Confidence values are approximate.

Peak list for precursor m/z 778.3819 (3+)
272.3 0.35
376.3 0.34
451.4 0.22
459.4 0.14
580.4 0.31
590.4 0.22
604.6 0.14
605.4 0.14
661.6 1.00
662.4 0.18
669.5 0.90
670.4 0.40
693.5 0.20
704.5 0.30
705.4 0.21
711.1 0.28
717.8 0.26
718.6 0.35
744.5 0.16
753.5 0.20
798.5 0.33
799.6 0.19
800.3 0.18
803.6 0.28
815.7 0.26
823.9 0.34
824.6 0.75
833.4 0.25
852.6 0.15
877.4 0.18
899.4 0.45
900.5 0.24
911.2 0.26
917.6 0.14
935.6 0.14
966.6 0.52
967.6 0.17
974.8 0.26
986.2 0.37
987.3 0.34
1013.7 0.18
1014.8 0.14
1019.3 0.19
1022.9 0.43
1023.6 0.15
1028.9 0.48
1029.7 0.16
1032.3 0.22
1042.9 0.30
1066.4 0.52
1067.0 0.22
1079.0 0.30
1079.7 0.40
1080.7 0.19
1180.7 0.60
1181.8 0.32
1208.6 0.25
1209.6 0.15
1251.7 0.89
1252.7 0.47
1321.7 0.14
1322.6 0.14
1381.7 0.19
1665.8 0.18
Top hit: [iTRAQ8plex]-TM[Oxidation]GFC[Carbamidomethyl]YQILTEPNADPR
How sure: 90%
Alternatives: nothing close
Molecular formula: C94[13C]7H157N26[15N]O32S2
Calculated monoisotopic mass: 2332.1135 Da
Precursor error: +4.5 ppm
Bonds covered: 7 of 16
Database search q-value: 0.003
Precursor neutral mass: 2332.124 Da
Fragment matches: 661.6 = b8++, 669.5 = y6, 899.4 = y8, 1022.9 = b15-H2O++, 670.4 = y6 isotope, 272.3 = y2, 823.9 = b11-H2O++, 798.5 = y7, 717.8 = b9++, 1208.6 = b7, 900.5 = y8 isotope, 799.6 = y7 isotope, 1209.6 = b7 isotope, 1321.7 = b8, 459.4 = b5++, 917.6 = b5, 1322.6 = b8 isotope

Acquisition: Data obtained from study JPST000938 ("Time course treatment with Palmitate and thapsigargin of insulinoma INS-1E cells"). The biological source of the sample is Rattus rattus. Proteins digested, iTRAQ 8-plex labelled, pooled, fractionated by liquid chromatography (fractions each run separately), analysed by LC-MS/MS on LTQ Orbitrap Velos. Recorded for this sample: material: INS-1E insulinoma cells; strain: INS-1E. Protease for the digest: trypsin. Instrument: LTQ Orbitrap Velos, CID. Expect fragment mass errors of up to 0.5 m/z.